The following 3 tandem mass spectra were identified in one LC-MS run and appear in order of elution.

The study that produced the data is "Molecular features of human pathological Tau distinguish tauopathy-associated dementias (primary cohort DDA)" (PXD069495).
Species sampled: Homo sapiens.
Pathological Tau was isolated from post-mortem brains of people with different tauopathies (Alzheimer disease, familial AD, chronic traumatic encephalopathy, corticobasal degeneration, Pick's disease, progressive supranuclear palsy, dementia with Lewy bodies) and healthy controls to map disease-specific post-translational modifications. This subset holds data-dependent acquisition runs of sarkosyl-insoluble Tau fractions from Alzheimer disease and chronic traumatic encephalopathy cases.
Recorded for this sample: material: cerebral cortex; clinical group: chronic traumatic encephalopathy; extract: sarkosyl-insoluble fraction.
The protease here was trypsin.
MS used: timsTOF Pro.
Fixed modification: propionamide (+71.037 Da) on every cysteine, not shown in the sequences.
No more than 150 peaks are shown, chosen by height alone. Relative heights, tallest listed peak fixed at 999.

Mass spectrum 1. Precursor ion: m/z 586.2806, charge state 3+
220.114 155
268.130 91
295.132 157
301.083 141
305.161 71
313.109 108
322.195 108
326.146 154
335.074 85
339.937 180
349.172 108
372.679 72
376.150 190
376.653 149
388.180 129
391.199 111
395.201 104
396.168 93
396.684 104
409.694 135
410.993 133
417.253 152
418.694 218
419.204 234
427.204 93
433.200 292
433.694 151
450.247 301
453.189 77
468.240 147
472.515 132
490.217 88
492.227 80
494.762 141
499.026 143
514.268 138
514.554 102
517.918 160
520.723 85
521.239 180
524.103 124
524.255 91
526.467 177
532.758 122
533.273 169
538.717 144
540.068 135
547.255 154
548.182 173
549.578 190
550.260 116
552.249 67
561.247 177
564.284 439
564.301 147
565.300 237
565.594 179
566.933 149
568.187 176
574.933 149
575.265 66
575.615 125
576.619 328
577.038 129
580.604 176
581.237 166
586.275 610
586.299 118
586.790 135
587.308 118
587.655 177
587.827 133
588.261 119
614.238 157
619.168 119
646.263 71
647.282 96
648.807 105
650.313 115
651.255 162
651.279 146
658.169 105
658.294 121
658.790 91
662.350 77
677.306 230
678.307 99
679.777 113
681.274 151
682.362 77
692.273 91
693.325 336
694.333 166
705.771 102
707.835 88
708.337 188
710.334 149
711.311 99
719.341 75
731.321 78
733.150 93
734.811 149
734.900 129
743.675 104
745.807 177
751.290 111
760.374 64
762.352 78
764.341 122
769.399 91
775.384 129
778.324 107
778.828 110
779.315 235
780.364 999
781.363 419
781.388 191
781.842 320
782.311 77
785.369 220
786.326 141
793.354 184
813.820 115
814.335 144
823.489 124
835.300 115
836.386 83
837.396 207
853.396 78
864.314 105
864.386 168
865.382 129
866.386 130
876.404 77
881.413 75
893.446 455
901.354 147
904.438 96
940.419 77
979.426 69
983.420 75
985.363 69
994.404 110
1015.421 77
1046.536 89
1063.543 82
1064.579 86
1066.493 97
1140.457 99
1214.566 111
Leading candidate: TSHGHCGLLSENGAFR, probability 90%
Formula: C73H113N25O24S | Monoisotopic mass: 1755.8111 Da | Error: +5.0 ppm | Share of listed intensity explained: 27% | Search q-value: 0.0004 | Stretches of unproven order: T1-H3, G4-C6, G13-R16
What each peak is: y7 (780.364); prec+++ (586.275); y8 (893.446); y5 (564.284); y7 isotope (781.363); y6 (693.325); y4 (450.247); b7++ (376.150); prec-NH3+++ (580.604); b8 (864.386); y6 isotope (694.333); b3 (326.146); y5-NH3 (547.255); b7++ isotope (376.653); y9-H2O++ (494.762); b8 2nd isotope (866.386); b8 isotope (865.382); b10++ (532.758); b11-H2O++ (588.261); b7 (751.290); y10-NH3 (1046.536); y13-NH3++ (707.835); a8 (836.386); y10 (1063.543); y7-H2O (762.352); y8-NH3 (876.404); y2-NH3 (305.161)

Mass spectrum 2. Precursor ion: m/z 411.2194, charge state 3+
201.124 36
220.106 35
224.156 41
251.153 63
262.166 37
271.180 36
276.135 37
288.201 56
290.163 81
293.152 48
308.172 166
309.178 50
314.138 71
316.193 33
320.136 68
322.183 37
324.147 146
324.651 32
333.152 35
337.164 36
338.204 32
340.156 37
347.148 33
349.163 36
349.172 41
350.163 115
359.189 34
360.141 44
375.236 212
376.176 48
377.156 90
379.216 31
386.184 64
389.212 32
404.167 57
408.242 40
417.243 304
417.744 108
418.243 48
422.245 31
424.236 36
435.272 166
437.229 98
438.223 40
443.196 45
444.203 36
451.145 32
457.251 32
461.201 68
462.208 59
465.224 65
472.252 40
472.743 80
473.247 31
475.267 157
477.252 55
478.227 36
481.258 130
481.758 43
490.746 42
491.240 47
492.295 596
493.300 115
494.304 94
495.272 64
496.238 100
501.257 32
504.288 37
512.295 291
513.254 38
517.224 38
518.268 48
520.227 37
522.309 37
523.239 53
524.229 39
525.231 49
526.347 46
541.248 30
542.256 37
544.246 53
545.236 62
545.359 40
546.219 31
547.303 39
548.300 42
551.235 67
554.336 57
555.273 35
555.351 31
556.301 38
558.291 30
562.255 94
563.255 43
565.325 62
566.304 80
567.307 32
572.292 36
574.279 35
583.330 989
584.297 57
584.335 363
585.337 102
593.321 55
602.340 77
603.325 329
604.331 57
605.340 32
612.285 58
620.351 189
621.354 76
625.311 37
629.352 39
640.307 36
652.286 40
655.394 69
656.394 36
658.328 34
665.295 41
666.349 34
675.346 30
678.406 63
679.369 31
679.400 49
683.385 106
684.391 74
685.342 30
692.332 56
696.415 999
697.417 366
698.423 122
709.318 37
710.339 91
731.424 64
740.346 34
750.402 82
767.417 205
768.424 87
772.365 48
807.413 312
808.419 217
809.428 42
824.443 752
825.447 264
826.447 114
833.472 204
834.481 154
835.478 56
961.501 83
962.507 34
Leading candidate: AQAHGFQGFLR, probability 99%
Formula: C56H82N18O14 | Monoisotopic mass: 1230.6258 Da | Error: +8.6 ppm | Share of listed intensity explained: 33% | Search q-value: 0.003 | Stretches of unproven order: A1-A3, L10-R11
What each peak is: y7 (824.443); y4 (492.295); y5-NH3 (603.325); y7-NH3 (807.413); y7 isotope (825.447); y7-NH3 isotope (808.419); y6 (767.417); y5 (620.351); y3 (435.272); y4-NH3 (475.267); y8++ (481.258); y4 isotope (493.300); y7 2nd isotope (826.447); a5 (437.229); y6 isotope (768.424); y8 (961.501); y6-NH3 (750.402); y8-NH3++ (472.743); y5 isotope (621.354); b5 (465.224); b6 (612.285); a6 (584.297); y5-NH3 isotope (604.331); y2 (288.201); y8++ isotope (481.758); y7-NH3 2nd isotope (809.428); int. QAH (337.164); y10-NH3++ (572.292); y2-NH3 (271.180); b7 (740.346); y8 isotope (962.507); y5-NH3 2nd isotope (605.340); y8-NH3++ isotope (473.247)

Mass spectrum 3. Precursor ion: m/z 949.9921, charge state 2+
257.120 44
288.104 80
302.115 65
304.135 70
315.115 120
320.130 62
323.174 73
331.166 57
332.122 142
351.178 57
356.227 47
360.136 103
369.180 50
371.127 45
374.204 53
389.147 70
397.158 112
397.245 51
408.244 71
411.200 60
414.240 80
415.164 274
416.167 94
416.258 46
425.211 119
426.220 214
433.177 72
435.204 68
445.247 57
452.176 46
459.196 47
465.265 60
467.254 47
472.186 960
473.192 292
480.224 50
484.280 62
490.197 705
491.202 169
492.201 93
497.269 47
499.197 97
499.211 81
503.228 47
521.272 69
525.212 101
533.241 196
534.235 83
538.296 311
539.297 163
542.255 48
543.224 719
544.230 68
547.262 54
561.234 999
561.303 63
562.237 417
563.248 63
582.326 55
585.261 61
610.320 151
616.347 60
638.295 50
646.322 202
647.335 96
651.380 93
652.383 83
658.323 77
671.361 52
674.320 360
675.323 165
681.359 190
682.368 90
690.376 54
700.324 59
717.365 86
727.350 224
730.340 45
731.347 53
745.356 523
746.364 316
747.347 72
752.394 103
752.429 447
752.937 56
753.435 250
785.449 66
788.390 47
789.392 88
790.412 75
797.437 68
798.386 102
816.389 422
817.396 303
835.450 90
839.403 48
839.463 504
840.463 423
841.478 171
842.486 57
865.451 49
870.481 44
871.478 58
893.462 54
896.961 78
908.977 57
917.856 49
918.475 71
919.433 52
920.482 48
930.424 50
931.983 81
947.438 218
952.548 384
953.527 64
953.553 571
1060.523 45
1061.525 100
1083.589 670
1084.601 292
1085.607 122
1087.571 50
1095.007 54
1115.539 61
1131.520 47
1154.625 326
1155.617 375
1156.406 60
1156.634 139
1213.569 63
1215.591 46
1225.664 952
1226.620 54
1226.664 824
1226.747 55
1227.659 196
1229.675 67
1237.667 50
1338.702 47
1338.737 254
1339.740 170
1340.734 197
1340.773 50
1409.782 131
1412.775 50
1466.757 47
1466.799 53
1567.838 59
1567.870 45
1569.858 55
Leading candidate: [Formyl]-AMTTGAIAAMLSTILYSR, probability 90%
Formula: C82H139N21O26S2 | Monoisotopic mass: 1897.9642 Da | Error: +2.9 ppm | Share of listed intensity explained: 66% | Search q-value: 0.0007 | Stretches of unproven order: A1-T3, Y16-R18
What each peak is: b6 (561.234); b5-H2O (472.186); y11 (1225.664); y11 isotope (1226.664); b6-H2O (543.224); b5 (490.197); y9 (1083.589); b8 (745.356); y7 (839.463); y6 (752.429); y7 isotope (840.463); b9 (816.389); b6 isotope (562.237); y8 (952.548); b7 (674.320); y10 (1154.625); b8 isotope (746.364); y4 (538.296); b9 isotope (817.396); b5-H2O isotope (473.192); y9 isotope (1084.601); b4-H2O (415.164); y12 (1338.737); y6 isotope (753.435); b8-H2O (727.350); b10 (947.438); a7 (646.322); y12 2nd isotope (1340.734); a6 (533.241); y11 2nd isotope (1227.659); y12 isotope (1339.740); b5 isotope (491.202); b7 isotope (675.323); y4 isotope (539.297); b3 (332.122); y13 (1409.782); y9 2nd isotope (1085.607); y3 (425.211); b9-H2O (798.386); b4-H2O isotope (416.167); y5 (651.380); a8 (717.365); b4 (433.177); a3 (304.135); y4-NH3 (521.272); b6-H2O isotope (544.230); y15 (1567.838); y14 (1466.799); a10 (919.433); b11 (1060.523)